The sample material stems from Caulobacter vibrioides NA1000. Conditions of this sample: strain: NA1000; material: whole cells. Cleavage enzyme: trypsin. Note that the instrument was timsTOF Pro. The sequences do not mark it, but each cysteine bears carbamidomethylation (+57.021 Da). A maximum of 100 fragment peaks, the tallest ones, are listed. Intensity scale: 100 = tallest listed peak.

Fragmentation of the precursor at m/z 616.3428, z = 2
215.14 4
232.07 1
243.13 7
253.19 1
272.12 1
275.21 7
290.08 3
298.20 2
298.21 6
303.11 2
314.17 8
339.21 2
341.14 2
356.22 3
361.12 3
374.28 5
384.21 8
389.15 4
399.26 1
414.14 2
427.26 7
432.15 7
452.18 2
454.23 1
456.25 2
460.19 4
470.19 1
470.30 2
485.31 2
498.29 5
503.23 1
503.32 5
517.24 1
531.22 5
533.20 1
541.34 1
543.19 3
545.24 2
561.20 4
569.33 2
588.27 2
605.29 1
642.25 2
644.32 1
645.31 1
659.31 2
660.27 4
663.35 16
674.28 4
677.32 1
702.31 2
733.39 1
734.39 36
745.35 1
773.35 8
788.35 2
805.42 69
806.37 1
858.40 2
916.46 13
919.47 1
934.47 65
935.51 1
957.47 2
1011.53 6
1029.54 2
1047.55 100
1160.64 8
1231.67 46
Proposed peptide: AILEAACEVKK, probability 99%
Chemical formula: C53H94N14O17S
Backbone bonds with an ion: 9 of 10
Protein: Pyruvate, phosphate dikinase (CCNA_01538, A0A0H3C7L8)
Location: 703-713
Protein's organism: Caulobacter vibrioides
Residues the ladder does not order: none
Matched peaks: internal-LE-CO at 215.14; internal-AC at 232.07; internal-LE at 243.13; internal-EAA at 272.12; y2 at 275.21; internal-CE at 290.08; b3 at 298.21; internal-AAC at 303.11; internal-LEA at 314.17; internal-ILE at 356.22; internal-ACE at 361.12; y3 at 374.28; internal-CEV at 389.15; a4 at 399.26; b4 at 427.26; internal-EAAC at 432.15; internal-ACEV at 460.19; a5 at 470.30; y4-H2O at 485.31; b5 at 498.29; y4 at 503.32; internal-CEVK at 517.24; a6 at 541.34; b6 at 569.33; y5 at 663.35; y6 at 734.39; y7 at 805.42; b8 at 858.40; y8-H2O at 916.46; y8 at 934.47; b9 at 957.47; y9-H2O at 1029.54; y9 at 1047.55; y10 at 1160.64; precursor at 1231.67